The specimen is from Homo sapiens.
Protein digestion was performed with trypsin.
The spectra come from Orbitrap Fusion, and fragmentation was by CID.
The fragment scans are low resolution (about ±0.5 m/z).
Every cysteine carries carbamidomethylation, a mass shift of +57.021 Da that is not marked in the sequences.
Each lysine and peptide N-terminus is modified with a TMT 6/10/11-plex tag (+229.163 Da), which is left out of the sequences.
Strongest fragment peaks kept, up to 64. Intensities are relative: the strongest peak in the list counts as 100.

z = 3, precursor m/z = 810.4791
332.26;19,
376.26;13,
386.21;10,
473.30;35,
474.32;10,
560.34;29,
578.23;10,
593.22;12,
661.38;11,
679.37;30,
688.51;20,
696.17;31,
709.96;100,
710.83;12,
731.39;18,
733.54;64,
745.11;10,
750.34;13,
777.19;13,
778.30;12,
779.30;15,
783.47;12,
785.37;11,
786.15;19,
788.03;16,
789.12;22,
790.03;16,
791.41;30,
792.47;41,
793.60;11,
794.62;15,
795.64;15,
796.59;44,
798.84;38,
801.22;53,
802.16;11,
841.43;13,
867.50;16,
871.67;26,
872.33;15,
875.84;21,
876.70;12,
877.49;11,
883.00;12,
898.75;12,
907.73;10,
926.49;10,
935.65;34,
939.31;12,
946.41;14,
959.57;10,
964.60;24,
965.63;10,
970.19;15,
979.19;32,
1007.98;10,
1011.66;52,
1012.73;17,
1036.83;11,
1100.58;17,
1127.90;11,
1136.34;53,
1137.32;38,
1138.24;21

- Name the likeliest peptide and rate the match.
  SSSSTPTSPKPLLQSPK
Chance of being right: 0.99

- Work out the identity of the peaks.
  y1 (376.26); y2 (473.30); y3 (560.34); y4 (688.51); y7 (1011.66); y9^2+ (733.54); y10^2+ (777.19); b4 (578.23); b5 (679.37); b10^2+ (709.96); b13^2+ (871.67); b14^2+ (935.65); b15^2+ (979.19); y5-H2O (783.47); b2-H2O (386.21); b5-H2O (661.38); y13^2+ or b14-H2O^2+ (926.49); y14^2+ or b15-H2O^2+ (970.19); y2 iso1 (474.32); y7 iso1 (1012.73)

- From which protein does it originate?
  F-actin-uncapping protein LRRC16A (CARMIL1, Q5VZK9), residues 1247 to 1263.